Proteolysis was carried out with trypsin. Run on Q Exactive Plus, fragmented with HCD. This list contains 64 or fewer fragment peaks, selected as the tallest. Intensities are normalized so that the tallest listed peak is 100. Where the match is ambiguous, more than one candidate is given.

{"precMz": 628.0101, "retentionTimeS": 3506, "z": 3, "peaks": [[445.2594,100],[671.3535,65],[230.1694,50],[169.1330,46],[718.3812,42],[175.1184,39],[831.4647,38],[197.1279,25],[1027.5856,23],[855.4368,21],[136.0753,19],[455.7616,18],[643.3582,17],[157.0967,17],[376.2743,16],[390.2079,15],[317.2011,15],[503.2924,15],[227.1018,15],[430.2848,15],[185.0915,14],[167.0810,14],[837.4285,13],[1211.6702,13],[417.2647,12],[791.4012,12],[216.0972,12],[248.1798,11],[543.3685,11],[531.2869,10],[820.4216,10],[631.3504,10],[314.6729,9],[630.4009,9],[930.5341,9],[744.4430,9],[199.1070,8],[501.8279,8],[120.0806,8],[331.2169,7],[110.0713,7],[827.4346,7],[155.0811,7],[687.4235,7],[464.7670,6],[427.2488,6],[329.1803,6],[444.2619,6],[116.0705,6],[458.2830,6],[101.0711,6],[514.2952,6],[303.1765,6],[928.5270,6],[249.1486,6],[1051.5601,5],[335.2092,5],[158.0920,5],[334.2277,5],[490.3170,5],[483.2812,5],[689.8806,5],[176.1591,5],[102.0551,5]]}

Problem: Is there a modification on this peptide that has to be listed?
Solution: Yes (a TMT 6/10/11-plex tag on the N-terminus).

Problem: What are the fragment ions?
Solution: 175.1184 y1 | 303.1765 y2 | 390.2079 y3 | 503.2924 y4 | 631.3504 y5 | 718.3812 y6 | 831.4647 y7 | 930.5341 y8 | 1027.5856 y9 | 514.2952 y9++ | 1211.6702 y11 | 317.2011 b1 | 445.2594 b2 | 671.3535 b4 | 855.4368 b6 | 1051.5601 b8 | 158.0920 y1-NH3 | 427.2488 b2-H2O | 837.4285 b6-H2O | 417.2647 a2 | 643.3582 a4 | 157.0967 internal PS-CO | 167.0810 internal PS-H2O | 169.1330 internal PV-CO | 185.0915 internal PS | 197.1279 internal PV | 199.1070 internal PE-CO | 216.0972 internal SQ | 227.1018 internal PE | 329.1803 internal LSQ | 101.0711 Imm-Q | 102.0551 Imm-E | 230.1694 cleaved tag

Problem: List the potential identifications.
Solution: [+229.1629]-SQPEPSPVLSQLSQR, very high

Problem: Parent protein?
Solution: Ubiquitin-associated protein 2 (Ubap2, Q91VX2), residues 428 to 442.

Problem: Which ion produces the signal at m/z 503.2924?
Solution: m/z 503.2924 = y4; the last 4 residues (LSQR), charge 1+.

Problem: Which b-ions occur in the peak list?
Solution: b1, b2, b4, b6 and b8.

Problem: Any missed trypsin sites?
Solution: No.